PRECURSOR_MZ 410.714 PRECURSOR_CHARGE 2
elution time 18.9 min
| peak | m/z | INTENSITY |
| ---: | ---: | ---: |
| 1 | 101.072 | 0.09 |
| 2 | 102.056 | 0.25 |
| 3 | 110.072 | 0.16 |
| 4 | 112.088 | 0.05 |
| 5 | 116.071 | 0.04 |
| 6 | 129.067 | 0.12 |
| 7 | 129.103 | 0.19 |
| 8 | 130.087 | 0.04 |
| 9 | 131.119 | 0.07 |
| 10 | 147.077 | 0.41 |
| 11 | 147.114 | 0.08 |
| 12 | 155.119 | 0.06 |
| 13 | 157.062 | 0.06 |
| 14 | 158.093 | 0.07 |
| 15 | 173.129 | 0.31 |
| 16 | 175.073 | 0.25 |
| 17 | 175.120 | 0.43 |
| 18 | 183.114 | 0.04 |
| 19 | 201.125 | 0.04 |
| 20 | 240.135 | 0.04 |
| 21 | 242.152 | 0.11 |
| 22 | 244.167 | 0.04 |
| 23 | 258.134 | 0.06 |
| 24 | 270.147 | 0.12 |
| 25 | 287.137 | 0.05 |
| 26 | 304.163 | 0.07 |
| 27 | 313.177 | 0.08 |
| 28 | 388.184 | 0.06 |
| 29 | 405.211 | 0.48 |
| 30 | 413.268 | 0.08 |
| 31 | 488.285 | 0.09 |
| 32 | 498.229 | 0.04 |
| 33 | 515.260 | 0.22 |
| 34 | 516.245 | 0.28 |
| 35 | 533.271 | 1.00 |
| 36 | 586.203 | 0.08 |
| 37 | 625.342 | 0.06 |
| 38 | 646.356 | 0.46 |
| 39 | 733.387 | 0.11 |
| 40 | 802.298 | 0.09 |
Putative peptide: SSIQTER (almost certain)
Modifications: none; Calculated monoisotopic mass: 819.4086 Da; Matched intensity: 79%; Bonds covered: 6 of 6; Source protein: Acyl-coenzyme A oxidase (POX1-3, Q5AJD9); Observed mass: 819.413 Da
Fragment matches:
ion	m/z
imm Q	101.072
imm E	102.056
imm R-NH3	112.088
a2	147.077
b2-H2O	157.062
y1-NH3	158.093
SI-CO internal	173.129
b2	175.073
y1	175.120
SI-H2O internal	183.114
SI internal	201.125
IQ internal	242.152
y4-H2O^2+	258.134
b3-H2O	270.147
y2-NH3	287.137
y2	304.163
y3-NH3	388.184
y3	405.211
y4-H2O	515.260
y4-NH3	516.245
y4	533.271
y5	646.356
y6	733.387

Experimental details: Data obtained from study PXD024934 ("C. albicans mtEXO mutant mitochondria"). Sample: Candida albicans. Recorded for this sample: material: isolated mitochondria; extract: FASP trypsin digest. The protease here was trypsin. The instrument was LTQ Orbitrap Elite, and the fragmentation method was HCD.